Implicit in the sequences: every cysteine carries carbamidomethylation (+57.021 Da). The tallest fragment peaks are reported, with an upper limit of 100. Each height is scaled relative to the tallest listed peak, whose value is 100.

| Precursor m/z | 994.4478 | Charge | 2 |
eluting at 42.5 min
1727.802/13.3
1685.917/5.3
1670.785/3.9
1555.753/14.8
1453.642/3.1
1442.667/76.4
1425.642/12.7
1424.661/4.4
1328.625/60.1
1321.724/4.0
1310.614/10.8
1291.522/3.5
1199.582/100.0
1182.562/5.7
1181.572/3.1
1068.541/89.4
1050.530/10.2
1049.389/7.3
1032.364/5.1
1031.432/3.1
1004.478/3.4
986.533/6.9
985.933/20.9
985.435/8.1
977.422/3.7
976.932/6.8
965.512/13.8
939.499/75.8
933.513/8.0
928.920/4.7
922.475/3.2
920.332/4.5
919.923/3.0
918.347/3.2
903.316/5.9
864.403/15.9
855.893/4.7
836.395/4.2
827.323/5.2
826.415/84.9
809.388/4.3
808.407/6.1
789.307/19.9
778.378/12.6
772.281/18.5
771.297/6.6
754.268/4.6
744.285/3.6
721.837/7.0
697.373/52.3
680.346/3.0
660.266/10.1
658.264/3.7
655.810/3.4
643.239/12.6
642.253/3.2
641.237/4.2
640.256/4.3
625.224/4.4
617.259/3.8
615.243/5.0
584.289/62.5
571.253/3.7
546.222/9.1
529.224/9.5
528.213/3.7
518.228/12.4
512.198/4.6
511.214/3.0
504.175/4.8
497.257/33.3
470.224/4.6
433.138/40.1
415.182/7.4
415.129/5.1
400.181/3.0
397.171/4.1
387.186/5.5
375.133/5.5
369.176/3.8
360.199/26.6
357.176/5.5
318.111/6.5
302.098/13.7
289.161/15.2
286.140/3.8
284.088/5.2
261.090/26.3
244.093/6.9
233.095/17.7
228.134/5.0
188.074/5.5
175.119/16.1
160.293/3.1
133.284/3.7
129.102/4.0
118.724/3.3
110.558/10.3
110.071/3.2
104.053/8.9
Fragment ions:
m/z 1199.58: y_10
m/z 1068.54: y_9
m/z 826.42: y_7
m/z 1442.67: y_12
m/z 939.50: y_8
m/z 584.29: y_5
m/z 1328.63: y_11
m/z 697.37: y_6
m/z 433.14: b_4
m/z 497.26: y_4
m/z 360.20: y_3
m/z 261.09: b_2
m/z 985.93: p-NH3++
m/z 789.31: b_7
m/z 772.28: b_7-NH3
m/z 233.10: a_2
m/z 175.12: y_1
m/z 864.40: y_15++
m/z 289.16: y_2
m/z 1555.75: y_13
m/z 302.10: int. EGD
m/z 1727.80: y_15
m/z 1425.64: y_12-NH3
m/z 643.24: b_6-NH3
m/z 778.38: y_13++
m/z 518.23: a_5
m/z 1310.61: y_11-H2O
m/z 1050.53: y_9-H2O
m/z 660.27: b_6
m/z 546.22: b_5
m/z 104.05: Imm-M
m/z 985.44: p-H2O++
m/z 415.18: int. EGDL
m/z 1049.39: b_9
m/z 721.84: y_12++
m/z 244.09: int. NE
m/z 771.30: b_7-H2O
m/z 318.11: b_3
m/z 808.41: y_7-H2O
m/z 903.32: b_8-NH3
m/z 1182.56: y_10-NH3
m/z 357.18: int. LNE
m/z 375.13: int. NEM
m/z 284.09: int. EGD-H2O
m/z 415.13: b_4-H2O
m/z 1032.36: b_9-NH3
m/z 228.13: int. LN
m/z 504.18: int. NEME
m/z 928.92: y_16++
m/z 855.89: y_15-NH3++
m/z 1424.66: y_12-H2O
m/z 809.39: y_7-NH3
m/z 1670.79: y_14
m/z 286.14: int. GDL
m/z 528.21: b_5-H2O
m/z 1291.52: b_11
m/z 655.81: y_11-H2O++
m/z 922.48: y_8-NH3
m/z 110.07: Imm-H
m/z 642.25: b_6-H2O
m/z 1181.57: y_10-H2O
m/z 680.35: y_6-NH3
m/z 919.92: y_16-H2O++
m/z 400.18: int. GDLN
Sequences that fit:
#1 MEGDLNEMEIQ(deam)LSHANR [0.99]
Mods: deamidation on Q11 | Error: +1.8 ppm | Intensity explained: 87% | Bonds covered: 16 of 16 | Neutral mass: 1986.881 Da | Residues the ladder does not order: none

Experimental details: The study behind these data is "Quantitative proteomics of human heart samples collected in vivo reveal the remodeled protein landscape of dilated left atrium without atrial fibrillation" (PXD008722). Organism of origin: Homo sapiens. Recorded for this sample: material: right atrium biopsy; clinical group: mitral valve regurgitation; fraction: 6. Peptides were generated by digestion with trypsin. Instrument used: Q Exactive. Fragmentation used: HCD.